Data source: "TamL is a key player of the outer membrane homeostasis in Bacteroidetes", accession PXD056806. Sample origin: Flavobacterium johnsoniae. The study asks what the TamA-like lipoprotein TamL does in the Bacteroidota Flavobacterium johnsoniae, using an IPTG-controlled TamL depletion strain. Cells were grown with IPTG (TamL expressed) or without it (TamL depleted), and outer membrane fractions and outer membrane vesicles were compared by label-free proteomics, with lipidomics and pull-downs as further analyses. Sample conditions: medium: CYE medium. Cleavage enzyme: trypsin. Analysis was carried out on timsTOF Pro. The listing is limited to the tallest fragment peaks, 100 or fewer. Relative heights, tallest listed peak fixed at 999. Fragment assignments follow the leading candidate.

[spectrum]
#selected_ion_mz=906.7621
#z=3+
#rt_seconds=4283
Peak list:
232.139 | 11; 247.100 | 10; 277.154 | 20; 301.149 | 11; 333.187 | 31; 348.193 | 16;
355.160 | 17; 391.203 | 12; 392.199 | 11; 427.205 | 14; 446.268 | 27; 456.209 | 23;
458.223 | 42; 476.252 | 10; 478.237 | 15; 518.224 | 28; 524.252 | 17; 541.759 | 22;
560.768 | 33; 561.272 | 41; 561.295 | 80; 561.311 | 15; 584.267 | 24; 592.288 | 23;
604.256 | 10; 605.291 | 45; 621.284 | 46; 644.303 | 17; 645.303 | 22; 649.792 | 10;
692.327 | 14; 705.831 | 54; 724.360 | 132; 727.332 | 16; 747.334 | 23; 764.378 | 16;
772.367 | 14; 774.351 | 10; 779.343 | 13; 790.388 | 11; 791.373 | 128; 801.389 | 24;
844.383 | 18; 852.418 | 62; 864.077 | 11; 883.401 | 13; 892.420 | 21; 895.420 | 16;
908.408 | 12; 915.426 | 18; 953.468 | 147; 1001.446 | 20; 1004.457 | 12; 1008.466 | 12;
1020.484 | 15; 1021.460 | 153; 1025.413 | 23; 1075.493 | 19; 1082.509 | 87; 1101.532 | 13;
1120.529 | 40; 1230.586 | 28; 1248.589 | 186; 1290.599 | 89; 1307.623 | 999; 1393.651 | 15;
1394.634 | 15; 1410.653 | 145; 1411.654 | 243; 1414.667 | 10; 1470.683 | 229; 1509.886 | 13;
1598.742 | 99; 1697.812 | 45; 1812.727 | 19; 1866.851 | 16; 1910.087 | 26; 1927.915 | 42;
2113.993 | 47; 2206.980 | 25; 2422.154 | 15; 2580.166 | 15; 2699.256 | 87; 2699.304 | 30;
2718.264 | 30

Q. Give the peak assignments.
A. 232.139 -> y2+ | 277.154 -> b2+ | 333.187 -> y3+ | 348.193 -> b3+ | 355.160 -> int. PQE | 446.268 -> y4+ | 456.209 -> int. PQET | 458.223 -> int. TEVQ | 476.252 -> b4+ | 518.224 -> int. YPQE | 541.759 -> y9++ | 561.295 -> y5+ | 584.267 -> int. PQETQ | 605.291 -> b5+ | 645.303 -> y11-H2O++ | 724.360 -> y6+ | 727.332 -> y12-NH3++ | 747.334 -> int. PQETQY | 774.351 -> b6-NH3+ | 791.373 -> b6+ | 852.418 -> y7+ | 892.420 -> b7+ | 953.468 -> y8+ | 1021.460 -> b8+ | 1082.509 -> y9+ | 1120.529 -> b9+ | 1230.586 -> b10-H2O+ | 1248.589 -> b10+ | 1290.599 -> y11-NH3+ | 1307.623 -> y11+ | 1393.651 -> b11-H2O+ | 1394.634 -> b11-NH3+ | 1411.654 -> b11+ | 1470.683 -> y12+ | 1598.742 -> y13+ | 1697.812 -> y14+ | 1866.851 -> b15+ | 1927.915 -> y16+ | 2113.993 -> y17+ | 2718.264 -> precursor+

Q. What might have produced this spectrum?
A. LYAQQ[+0.9840]WTEVQYPQETQYDLTGR (prob. 90%); or LYAQ[+0.9840]QWTEVQYPQETQYDLTGR (prob. 10%)
These differ only in where the modification sits.

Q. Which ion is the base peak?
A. m/z 1307.623, ion y11+, the last 11 residues (PQETQYDLTGR), charge 1+.